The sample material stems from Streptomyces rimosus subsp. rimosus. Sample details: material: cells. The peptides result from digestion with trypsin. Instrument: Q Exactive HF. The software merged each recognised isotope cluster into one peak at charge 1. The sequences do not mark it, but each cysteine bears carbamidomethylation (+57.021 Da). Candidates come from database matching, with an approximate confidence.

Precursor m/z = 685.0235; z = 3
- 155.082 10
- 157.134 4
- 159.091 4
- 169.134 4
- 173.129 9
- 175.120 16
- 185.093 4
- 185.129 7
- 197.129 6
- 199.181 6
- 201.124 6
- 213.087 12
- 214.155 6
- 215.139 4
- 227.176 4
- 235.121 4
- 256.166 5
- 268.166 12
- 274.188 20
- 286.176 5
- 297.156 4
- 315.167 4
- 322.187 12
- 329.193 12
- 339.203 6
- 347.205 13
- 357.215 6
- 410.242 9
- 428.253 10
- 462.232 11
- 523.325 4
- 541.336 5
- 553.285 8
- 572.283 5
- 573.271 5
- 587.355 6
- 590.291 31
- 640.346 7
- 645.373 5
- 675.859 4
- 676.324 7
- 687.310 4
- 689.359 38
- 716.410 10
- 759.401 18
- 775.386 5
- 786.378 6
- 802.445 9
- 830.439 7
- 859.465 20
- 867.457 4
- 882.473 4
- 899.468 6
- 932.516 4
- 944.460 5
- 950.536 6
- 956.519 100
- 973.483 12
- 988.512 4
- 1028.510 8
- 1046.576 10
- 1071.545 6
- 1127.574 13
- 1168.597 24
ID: AALTALADGTPDPGLVQDTAR
Probability: 99%
Modifications: none
Mass error: -0.0 ppm
Matched intensity: 62%
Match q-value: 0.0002
Order not shown by the fragments: A1-L3, A7-T10, T19-A20
Ions assigned:
- 155.082 10 (internal-PG)
- 157.134 4 (internal-AL-28)
- 159.091 4 (?)
- 169.134 4 (?)
- 173.129 9 (?)
- 175.120 16 (y1)
- 185.093 4 (internal-PD-28)
- 185.129 7 (internal-AL)
- 197.129 6 (internal-LT-18)
- 199.181 6 (?)
- 201.124 6 (?)
- 213.087 12 (internal-PD)
- 214.155 6 (?)
- 215.139 4 (internal-LT)
- 227.176 4 (?)
- 235.121 4 (?)
- 256.166 5 (b3)
- 268.166 12 (internal-PGL)
- 274.188 20 (?)
- 286.176 5 (internal-ALT)
- 297.156 4 (?)
- 315.167 4 (?)
- 322.187 12 (?)
- 329.193 12 (y3-18)
- 339.203 6 (b4-18)
- 347.205 13 (y3)
- 357.215 6 (b4)
- 410.242 9 (b5-18)
- 428.253 10 (b5)
- 462.232 11 (y4)
- 523.325 4 (b6-18)
- 541.336 5 (b6)
- 553.285 8 (?)
- 572.283 5 (y5-18)
- 573.271 5 (?)
- 587.355 6 (?)
- 590.291 31 (y5)
- 640.346 7 (?)
- 645.373 5 (?)
- 675.859 4 (?)
- 676.324 7 (?)
- 687.310 4 (?)
- 689.359 38 (y6)
- 716.410 10 (?)
- 759.401 18 (?)
- 775.386 5 (?)
- 786.378 6 (?)
- 802.445 9 (y7)
- 830.439 7 (?)
- 859.465 20 (y8)
- 867.457 4 (b10-18)
- 882.473 4 (?)
- 899.468 6 (?)
- 932.516 4 (?)
- 944.460 5 (?)
- 950.536 6 (?)
- 956.519 100 (y9)
- 973.483 12 (?)
- 988.512 4 (?)
- 1028.510 8 (?)
- 1046.576 10 (?)
- 1071.545 6 (y10)
- 1127.574 13 (?)
- 1168.597 24 (y11)